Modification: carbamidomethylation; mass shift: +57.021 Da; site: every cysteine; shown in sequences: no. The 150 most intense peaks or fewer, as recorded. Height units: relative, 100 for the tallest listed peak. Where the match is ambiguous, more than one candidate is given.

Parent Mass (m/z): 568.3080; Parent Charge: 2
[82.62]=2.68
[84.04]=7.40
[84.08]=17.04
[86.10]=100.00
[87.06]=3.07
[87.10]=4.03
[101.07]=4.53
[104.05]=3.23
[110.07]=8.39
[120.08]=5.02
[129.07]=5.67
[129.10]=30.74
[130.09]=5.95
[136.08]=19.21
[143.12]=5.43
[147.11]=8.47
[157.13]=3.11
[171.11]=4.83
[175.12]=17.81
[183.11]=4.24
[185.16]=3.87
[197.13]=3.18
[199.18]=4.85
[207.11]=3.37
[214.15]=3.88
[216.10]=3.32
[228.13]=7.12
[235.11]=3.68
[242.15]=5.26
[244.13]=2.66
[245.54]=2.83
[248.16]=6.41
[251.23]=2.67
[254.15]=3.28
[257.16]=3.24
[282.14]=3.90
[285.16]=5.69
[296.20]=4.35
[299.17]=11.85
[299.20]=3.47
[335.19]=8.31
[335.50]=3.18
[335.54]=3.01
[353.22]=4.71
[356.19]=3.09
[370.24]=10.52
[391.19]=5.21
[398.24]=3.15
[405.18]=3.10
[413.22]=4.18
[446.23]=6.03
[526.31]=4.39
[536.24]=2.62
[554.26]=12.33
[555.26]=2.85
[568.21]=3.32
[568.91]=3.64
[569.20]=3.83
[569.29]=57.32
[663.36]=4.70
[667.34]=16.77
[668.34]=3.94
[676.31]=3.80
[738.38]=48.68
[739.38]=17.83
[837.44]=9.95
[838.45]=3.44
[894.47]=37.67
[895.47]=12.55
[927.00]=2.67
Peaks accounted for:
Imm-L/I 86.10
Imm-L/I isotope 87.10
a2 101.07
b2 129.07
Imm-Y 136.08
internal GI-CO 143.12
internal GI 171.11
y1 175.12
a3 214.15
internal GIG 228.13
b3 242.15
b4 299.17
a5 370.24
y3 391.19
b5 398.24
y4-H2O 536.24
y4 554.26
y4 isotope 555.26
y5 667.34
y5 isotope 668.34
y6 738.38
y6 isotope 739.38
y7 837.44
y7 isotope 838.45
y8 894.47
y8 isotope 895.47
Peptide matches:
  AGIGVALYTDR | 0.99
Precursor mass error: -1.7 ppm
Intensity explained: 57%
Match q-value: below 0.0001
From protein: endopeptidase La (BATR1942_05310, A0ABM5LW87)
Protein positions: 207-217
Observed mass: 1134.601 Da
Order not fixed by the main ion series: A1-G2, T9-D10

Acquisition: Organism: Bacillus atrophaeus ATCC 9372. The sample: strain: ATCC 9372; material: spores; extract: SDS-PAGE single band, trypsin digest. Protease for the digest: trypsin. Note that the instrument was Q Exactive HF.